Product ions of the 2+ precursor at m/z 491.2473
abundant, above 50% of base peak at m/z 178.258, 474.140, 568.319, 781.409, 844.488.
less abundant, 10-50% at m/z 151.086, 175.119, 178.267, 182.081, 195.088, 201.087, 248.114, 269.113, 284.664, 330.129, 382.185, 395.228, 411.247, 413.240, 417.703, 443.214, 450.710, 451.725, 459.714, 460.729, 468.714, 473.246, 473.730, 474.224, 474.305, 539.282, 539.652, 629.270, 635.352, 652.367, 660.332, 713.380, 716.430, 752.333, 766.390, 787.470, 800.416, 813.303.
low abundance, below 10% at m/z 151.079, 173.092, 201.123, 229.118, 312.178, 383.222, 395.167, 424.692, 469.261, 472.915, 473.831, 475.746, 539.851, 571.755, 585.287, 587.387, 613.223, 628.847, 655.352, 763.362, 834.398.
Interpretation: AEEIKAASY
Est. probability: 0.99
Bonds covered: 5 of 8 | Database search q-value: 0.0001 | From protein: Rho-related GTP-binding protein RhoU (RHOU, Q7L0Q8)
Explained peaks: 173.092 is a2; 182.081 is y1; 201.087 is b2; 269.113 is y2; 330.129 is b3; 443.214 is b4; 539.282 is y5; 652.367 is y6; 713.380 is b7; 781.409 is y7; 800.416 is b8

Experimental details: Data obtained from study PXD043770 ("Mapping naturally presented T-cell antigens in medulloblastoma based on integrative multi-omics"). The biological source of the sample is Homo sapiens. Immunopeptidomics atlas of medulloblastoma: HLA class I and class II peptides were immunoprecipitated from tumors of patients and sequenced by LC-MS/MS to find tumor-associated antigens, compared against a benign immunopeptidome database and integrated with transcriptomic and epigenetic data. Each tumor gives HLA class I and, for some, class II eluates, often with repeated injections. The sample: material: brain tumor tissue; clinical group: medulloblastoma; extract: HLA class I immunoprecipitation (W6/32). No digest: the peptides were measured without adding a protease. Run on Orbitrap Fusion Lumos, fragmented with CID.